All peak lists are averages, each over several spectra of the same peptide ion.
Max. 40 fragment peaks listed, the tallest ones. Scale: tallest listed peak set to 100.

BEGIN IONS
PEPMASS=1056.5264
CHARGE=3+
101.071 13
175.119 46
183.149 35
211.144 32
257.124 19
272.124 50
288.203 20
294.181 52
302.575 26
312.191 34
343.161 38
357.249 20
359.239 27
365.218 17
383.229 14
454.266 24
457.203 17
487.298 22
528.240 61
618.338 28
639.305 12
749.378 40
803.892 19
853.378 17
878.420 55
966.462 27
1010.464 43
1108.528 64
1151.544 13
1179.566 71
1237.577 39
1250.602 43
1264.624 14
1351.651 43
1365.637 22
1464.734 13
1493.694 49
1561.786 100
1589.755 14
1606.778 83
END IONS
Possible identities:
1. (carb)-DLANALDTSHGVGAQLPLTAAVMEMMQALR (99%)
Modified residues: carbamylation on the N-terminus
Formula: C133H223N39O44S3
Share of listed intensity explained: 86%
Cleavages seen: 20 of 29
Taxon: Escherichia coli
Peak assignments:
mz,ion
101.071,imm. Q
175.119,y1
183.149,LP-CO internal
211.144,LP internal
257.124,ANA internal
272.124,b2
288.203,y2
294.181,PLT-H2O internal
312.191,PLT internal
343.161,b3
359.239,y3
383.229,PLTA internal
454.266,PLTAA internal
457.203,b4
487.298,y4
528.240,b5
618.338,y5
749.378,y6
803.892,b16²⁺
878.420,y7
1108.528,y9
1179.566,y10
1237.577,b12
1250.602,y11
1351.651,y12
1365.637,b14
1464.734,y13
1493.694,b15
1561.786,y14
1589.755,b16-NH3
1606.778,b16

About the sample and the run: In terms of species, the sample is from Escherichia coli. Peptides were fragmented with HCD.